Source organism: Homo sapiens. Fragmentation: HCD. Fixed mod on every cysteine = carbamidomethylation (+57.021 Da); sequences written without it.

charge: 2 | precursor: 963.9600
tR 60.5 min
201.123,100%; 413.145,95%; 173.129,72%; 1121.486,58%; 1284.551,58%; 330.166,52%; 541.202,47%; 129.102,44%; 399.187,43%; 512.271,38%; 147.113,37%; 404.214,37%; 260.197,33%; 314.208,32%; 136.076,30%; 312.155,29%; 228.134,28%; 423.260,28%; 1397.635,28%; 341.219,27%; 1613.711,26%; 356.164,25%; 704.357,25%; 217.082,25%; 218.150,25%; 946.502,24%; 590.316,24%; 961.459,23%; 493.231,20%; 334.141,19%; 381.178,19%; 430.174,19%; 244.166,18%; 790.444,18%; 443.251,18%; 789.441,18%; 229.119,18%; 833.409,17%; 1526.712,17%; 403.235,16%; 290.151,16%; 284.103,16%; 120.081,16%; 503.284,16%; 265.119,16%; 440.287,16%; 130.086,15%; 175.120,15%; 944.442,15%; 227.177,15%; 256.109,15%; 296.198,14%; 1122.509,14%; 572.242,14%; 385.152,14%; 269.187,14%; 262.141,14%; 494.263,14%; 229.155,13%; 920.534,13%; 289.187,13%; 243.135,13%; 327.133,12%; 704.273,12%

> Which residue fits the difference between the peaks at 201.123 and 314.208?
The separation is 113.085, consistent with leucine or isoleucine (L/I) at residue mass 113.084.

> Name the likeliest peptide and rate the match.
SLLSELYCQENSVDAAK, secure, 99%

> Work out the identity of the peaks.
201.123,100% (b2); 413.145,95% (?); 173.129,72% (a2); 1121.486,58% (y10); 1284.551,58% (y11); 330.166,52% (int LSE); 541.202,47% (?); 129.102,44% (y1-H2O); 399.187,43% (?); 512.271,38% (b5-H2O); 147.113,37% (y1); 404.214,37% (y4); 260.197,33% (?); 314.208,32% (b3); 136.076,30% (imm(Y)); 312.155,29% (int LSE-H2O); 228.134,28% (?); 423.260,28% (?); 1397.635,28% (y12); 341.219,27% (?); 1613.711,26% (y14); 356.164,25% (?); 704.357,25% (y7); 217.082,25% (int SE); 218.150,25% (y2); 946.502,24% (?); 590.316,24% (y6); 961.459,23% (y9); 493.231,20% (int SELY); 334.141,19% (?); 381.178,19% (?); 430.174,19% (?); 244.166,18% (?); 790.444,18% (?); 443.251,18% (int LLSE); 789.441,18% (?); 229.119,18% (?); 833.409,17% (?); 1526.712,17% (?); 403.235,16% (?); 290.151,16% (?); 284.103,16% (?); 120.081,16% (?); 503.284,16% (y5); 265.119,16% (?); 440.287,16% (?); 130.086,15% (y1-NH3); 175.120,15% (?); 944.442,15% (?); 227.177,15% (int LL); 256.109,15% (?); 296.198,14% (b3-H2O); 1122.509,14% (?); 572.242,14% (?); 385.152,14% (?); 269.187,14% (?); 262.141,14% (?); 494.263,14% (?); 229.155,13% (?); 920.534,13% (?); 289.187,13% (y3); 243.135,13% (int EL); 327.133,12% (?); 704.273,12% (?)

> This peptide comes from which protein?
MAU2 chromatid cohesion factor homolog (MAU2, Q9Y6X3), residues 111 to 127.